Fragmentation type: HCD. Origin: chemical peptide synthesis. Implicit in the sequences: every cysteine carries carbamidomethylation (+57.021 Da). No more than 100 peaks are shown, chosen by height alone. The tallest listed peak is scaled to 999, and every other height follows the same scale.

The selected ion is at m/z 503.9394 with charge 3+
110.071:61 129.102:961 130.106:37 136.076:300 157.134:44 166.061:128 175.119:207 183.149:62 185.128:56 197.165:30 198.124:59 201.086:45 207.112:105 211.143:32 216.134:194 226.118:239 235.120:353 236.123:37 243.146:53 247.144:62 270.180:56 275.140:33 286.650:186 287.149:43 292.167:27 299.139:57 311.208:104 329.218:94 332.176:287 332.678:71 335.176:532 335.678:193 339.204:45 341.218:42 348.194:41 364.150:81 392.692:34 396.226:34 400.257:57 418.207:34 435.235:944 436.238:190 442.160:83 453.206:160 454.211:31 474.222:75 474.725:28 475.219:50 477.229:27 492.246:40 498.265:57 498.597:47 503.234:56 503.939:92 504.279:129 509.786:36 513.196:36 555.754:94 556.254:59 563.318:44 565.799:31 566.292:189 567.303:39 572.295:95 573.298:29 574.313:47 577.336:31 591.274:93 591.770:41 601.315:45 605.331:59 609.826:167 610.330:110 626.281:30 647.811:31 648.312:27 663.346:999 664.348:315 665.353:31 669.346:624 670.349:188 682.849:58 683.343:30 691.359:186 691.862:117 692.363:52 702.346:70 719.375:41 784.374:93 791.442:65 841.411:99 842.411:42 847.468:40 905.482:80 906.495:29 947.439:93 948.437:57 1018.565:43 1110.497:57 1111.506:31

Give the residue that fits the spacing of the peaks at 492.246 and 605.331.
Peak-to-peak difference 113.085; matches leucine or isoleucine (L/I), residue mass 113.084.

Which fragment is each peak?
175.119: y1 +R; 453.206: y3 +YD; 566.292: y4 +L; 663.346: y5 +P; 332.176: y5²⁺; 791.442: y6 +K; 396.226: y6²⁺; 905.482: y7 +N; 1018.565: y8 +L; 509.786: y8²⁺; 574.313: y9²⁺ +E; 609.826: y10²⁺ +A; 691.359: y11²⁺ +Y; 292.167: b2 +KY; 492.246: b4 +AE; 605.331: b5 +L; 719.375: b6 +N; 847.468: b7 +K; 565.799: y9-NH3²⁺; 601.315: y10-NH3²⁺; 682.849: y11-NH3²⁺; 275.140: b2-NH3; 475.219: b4-NH3; 702.346: b6-NH3; 577.336: a5; 498.265: p-NH3³⁺; 503.939: p³⁺; 364.150: internal YAE; 136.076: imm Y; 332.678: y5²⁺ iso1; 454.211: y3 iso1; 498.597: p-NH3³⁺ iso1; 610.330: y10²⁺ iso1; 664.348: y5 iso1; 665.353: y5 iso2; 691.862: y11²⁺ iso1; 692.363: y11²⁺ iso2

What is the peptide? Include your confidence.
KYAELNKPLYDR, probability 99%
Likely interfering peptide: SKLAYYDPHPYR [z=3] - 216.134: b2; 329.218: b3; 400.257: b4; 435.235: y3; 563.318: b5; 572.295: y4; 669.346: y5; 784.374: y6; 841.411: b7; 947.439: y7; 1110.497: y8